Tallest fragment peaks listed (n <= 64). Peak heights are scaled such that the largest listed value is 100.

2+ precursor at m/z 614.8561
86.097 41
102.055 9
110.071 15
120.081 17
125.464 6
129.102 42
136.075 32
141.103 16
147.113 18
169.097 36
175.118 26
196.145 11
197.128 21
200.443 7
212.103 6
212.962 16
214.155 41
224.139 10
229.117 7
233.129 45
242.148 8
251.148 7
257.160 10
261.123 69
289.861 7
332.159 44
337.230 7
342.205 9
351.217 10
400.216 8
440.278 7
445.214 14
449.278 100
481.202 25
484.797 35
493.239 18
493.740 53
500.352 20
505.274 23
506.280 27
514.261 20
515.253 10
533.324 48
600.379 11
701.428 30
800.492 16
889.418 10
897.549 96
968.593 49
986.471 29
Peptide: YPAPVTSLKPR
Reliability: 99%
PTMs: none
Precursor error: +0.1 ppm
Cleavages seen: 7 of 10
Species: Bos taurus
Measured neutral mass: 1227.698 Da
Stretches of unproven order: S7-P10
Peak assignments: imm(L/I) = 86.097 | imm(Y) = 136.075 | int(PA-CO) = 141.103 | int(PA) = 169.097 | y1 = 175.118 | int(PV) = 197.128 | a2 = 233.129 | b2 = 261.123 | b3 = 332.159 | y6²⁺ = 351.217 | y8-H2O²⁺ = 440.278 | y8²⁺ = 449.278 | y9²⁺ = 484.797 | y10²⁺ = 533.324 | y5 = 600.379 | y6 = 701.428 | y7 = 800.492 | y8 = 897.549 | y9 = 968.593

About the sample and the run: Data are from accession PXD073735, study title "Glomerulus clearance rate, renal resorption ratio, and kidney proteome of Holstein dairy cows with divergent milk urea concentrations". The origin of the sample is Bos taurus. The sample: strain: German Holstein; material: kidney cortex and medulla; medium: total mixed ration, 15% crude protein. Cleavage enzyme: trypsin. The data come from Q Exactive HF.